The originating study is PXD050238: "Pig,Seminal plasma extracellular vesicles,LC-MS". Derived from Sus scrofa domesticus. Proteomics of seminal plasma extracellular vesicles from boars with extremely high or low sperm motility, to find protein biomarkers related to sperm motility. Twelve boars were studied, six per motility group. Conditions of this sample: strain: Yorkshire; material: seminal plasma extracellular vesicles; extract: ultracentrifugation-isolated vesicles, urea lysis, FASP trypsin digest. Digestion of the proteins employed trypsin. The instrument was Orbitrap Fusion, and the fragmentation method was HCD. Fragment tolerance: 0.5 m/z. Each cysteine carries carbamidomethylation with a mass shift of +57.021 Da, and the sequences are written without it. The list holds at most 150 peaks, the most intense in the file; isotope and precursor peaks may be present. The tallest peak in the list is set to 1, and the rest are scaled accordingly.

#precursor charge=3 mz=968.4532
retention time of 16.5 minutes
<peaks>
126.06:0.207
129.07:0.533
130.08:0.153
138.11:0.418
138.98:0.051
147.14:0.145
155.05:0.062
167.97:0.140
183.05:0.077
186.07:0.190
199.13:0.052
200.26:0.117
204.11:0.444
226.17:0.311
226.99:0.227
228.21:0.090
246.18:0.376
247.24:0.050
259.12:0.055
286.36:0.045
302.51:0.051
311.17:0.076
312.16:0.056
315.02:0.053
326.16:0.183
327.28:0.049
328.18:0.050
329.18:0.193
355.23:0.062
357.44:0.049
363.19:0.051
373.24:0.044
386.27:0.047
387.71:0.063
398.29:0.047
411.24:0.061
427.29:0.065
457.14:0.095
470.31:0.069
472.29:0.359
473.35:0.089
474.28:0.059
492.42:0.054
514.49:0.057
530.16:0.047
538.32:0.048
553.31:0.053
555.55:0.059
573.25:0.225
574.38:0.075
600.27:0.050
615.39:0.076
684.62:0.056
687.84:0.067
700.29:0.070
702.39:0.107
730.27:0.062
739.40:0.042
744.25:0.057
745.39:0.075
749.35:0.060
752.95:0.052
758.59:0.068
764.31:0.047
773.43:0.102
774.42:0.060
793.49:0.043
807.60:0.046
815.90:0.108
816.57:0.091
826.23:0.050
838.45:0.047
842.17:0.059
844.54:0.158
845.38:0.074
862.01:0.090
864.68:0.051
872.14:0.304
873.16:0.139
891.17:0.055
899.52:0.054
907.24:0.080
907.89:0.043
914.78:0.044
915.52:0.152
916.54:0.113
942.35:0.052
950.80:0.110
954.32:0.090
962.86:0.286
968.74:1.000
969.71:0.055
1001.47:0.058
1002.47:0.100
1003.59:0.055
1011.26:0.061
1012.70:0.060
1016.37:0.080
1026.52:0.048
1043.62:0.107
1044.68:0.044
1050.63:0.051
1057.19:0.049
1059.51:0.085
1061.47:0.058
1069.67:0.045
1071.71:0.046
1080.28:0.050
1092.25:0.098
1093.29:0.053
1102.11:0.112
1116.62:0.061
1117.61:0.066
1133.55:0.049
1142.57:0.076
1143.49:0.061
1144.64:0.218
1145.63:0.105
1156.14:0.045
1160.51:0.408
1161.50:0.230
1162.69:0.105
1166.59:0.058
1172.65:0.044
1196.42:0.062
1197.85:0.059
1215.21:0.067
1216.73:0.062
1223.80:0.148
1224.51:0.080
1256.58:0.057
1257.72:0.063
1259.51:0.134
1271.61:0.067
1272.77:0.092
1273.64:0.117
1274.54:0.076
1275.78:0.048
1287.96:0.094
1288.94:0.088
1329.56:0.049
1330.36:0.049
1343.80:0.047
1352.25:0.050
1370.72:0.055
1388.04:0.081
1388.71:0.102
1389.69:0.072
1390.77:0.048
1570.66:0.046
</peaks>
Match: KAEGAGTEEEGTPKEN(+0.98)ETQAAAETPEVK as its M+1 isotope (0.70) or KAEGAGTEEEGTPKENETQ(+0.98)AAAETPEVK as its M+1 isotope (0.10) or KAEGAGTEEEGTPKEN(+0.98)ETQ(+0.98)AAAETPEVK (0.05)
The extra dalton could be deamidation or an isotope peak.
Source protein: Brain abundant membrane attached signal protein 1 (BASP1, A0A8D0PSH7)
Position in protein: 25-52
Protein's organism: Sus scrofa
Observed mass: 2902.338 Da (M+1 peak)
Labelled peaks (first sequence):
129.07 y_1-H2O
147.14 y_1
246.18 y_2
311.17 b_3-H2O
329.18 b_3
386.27 b_4
472.29 y_4
473.35 y_4 isotope
573.25 y_5
574.38 y_5 isotope
702.39 y_6
773.43 y_7
774.42 y_7 isotope
844.54 y_8
872.14 y_16^2+
915.52 y_9
916.54 y_9 isotope
1002.47 b_10
1003.59 b_10 isotope
1026.52 y_10-NH3
1043.62 y_10
1044.68 y_10 isotope
1059.51 b_11
1080.28 y_20^2+
1144.64 y_11
1145.63 y_11 isotope
1160.51 b_12
1161.50 b_12 isotope
1223.80 y_23^2+
1273.64 y_12
1274.54 y_12 isotope
1352.25 y_26^2+
1388.71 y_13
1389.69 y_13 isotope